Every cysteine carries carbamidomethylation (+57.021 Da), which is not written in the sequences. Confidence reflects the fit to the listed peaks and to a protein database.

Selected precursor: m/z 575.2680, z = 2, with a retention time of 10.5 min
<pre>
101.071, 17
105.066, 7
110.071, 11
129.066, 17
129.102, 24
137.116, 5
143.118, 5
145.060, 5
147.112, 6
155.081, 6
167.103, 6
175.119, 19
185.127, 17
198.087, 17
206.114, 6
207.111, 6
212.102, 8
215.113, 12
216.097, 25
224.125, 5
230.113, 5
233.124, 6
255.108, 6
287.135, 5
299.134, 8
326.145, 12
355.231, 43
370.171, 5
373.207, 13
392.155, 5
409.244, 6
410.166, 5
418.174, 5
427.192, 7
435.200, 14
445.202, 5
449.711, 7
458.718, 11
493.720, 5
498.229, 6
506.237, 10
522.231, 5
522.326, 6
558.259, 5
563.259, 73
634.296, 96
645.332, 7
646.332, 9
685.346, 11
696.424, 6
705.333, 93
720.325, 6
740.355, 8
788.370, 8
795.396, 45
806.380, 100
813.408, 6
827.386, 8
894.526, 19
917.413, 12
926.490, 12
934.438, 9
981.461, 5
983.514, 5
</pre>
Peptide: AGSQTAAGAMER
Confidence: very high, 99%
Mods: none | Chemical formula: C44H76N16O18S | Theoretical neutral mass: 1148.5244 Da | Precursor mass error: -2.6 ppm | Share of listed intensity explained: 60% | Bond coverage: 9 of 11 | Source protein: 2',5'-phosphodiesterase 12 (PDE12, Q6L8Q7) | Position in protein: 26-37 | Stretches of unproven order: A1-G2, M10-E11
Fragment assignments: [(101.07, "a2"), (129.07, "b2"), (145.06, "internal GS"), (175.12, "y1"), (198.09, "b3-18"), (212.10, "internal QT-18"), (216.10, "b3"), (230.11, "internal QT"), (287.14, "y2-17"), (326.15, "b4-18"), (418.17, "y3-17"), (427.19, "b5-18"), (435.20, "y3"), (445.20, "b5"), (458.72, "y9-18^2+"), (498.23, "b6-18"), (506.24, "y4"), (563.26, "y5"), (634.30, "y6"), (705.33, "y7"), (788.37, "y8-18"), (806.38, "y8"), (917.41, "y9-17"), (934.44, "y9")]

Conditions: Species sampled: Homo sapiens. Recorded for this sample: strain: HEK293; material: cells; extract: total proteome; method: SILAC labelling; fraction: 08. Frag. method: HCD.